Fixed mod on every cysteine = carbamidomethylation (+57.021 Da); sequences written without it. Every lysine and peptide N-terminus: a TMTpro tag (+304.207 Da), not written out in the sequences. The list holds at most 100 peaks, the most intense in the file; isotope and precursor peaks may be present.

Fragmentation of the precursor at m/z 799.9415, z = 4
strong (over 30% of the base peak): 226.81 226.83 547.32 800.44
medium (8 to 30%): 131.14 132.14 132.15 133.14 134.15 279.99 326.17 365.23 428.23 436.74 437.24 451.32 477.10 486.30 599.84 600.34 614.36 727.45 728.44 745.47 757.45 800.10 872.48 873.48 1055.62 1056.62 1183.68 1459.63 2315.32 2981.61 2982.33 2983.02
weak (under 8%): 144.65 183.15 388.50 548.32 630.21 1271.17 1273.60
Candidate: AGNPIDINVSAIGEASSLQGGTLLQTPLR - probable, 90%
Formula: C132[13C]7H235N37[15N]2O46; Mass error: -1.7 ppm; Matched intensity: 38%; Bond coverage: 8 of 28; Source protein: Flagellar P-ring protein (flgI, Q6MQD7); Residues: 101-129
Peak identities:
b3	547.32
reporter ion	131.14
y10	1055.62
y10 iso1	1056.62
internal PID	326.17
b6	872.48
reporter ion	134.15
reporter ion	133.14
y11	1183.68
reporter ion	132.15
reporter ion	132.14
y6	727.45
b5	757.45
y5	614.36
y4	486.30
b6 iso1	873.48
b3 iso1	548.32

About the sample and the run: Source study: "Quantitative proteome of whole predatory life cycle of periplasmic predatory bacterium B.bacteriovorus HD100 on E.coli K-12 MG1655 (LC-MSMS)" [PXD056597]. The sample derives from Bdellovibrio bacteriovorus HD100. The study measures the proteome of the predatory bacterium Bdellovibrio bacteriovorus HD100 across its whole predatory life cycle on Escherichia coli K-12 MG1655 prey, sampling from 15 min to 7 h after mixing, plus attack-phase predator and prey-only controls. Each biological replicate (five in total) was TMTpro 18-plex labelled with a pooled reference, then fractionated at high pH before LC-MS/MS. Digested with trypsin. What were the spectra measured on? Orbitrap Fusion Lumos.